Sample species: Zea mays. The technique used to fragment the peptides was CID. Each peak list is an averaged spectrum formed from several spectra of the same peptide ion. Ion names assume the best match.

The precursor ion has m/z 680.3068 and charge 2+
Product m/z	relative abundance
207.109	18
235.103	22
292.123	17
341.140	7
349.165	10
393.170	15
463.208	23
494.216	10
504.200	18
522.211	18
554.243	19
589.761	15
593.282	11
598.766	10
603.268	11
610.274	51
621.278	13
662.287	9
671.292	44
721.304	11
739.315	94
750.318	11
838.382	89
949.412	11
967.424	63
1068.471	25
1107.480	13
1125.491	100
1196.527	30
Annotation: y3 +DSK = 349.17, y4 +N = 463.21, y5 +F = 610.27, y6 +E = 739.32, y7 +V = 838.38, y8 +E = 967.42, y9 +T = 1068.47, y10 +G = 1125.49, y11 +A = 1196.53, y11++ = 598.77, b2 +YA = 235.10, b3 +G = 292.12, b4 +T = 393.17, b5 +E = 522.21, b6 +V = 621.28, b7 +E = 750.32, y6-H2O = 721.30, y8-H2O = 949.41, y10-H2O = 1107.48, y10-H2O++ = 554.24, y11-H2O++ = 589.76, b5-H2O = 504.20, b6-H2O = 603.27, a2 = 207.11, a5 = 494.22, a6 = 593.28, precursor-H2O++ = 671.29
Suggested sequence: YAGTEVEFNDSK (confident)
Modifications: none; Molecular formula: C59H86N14O23; Calculated mass: 1358.5990 Da; Order not fixed by the main ion series: D10-K12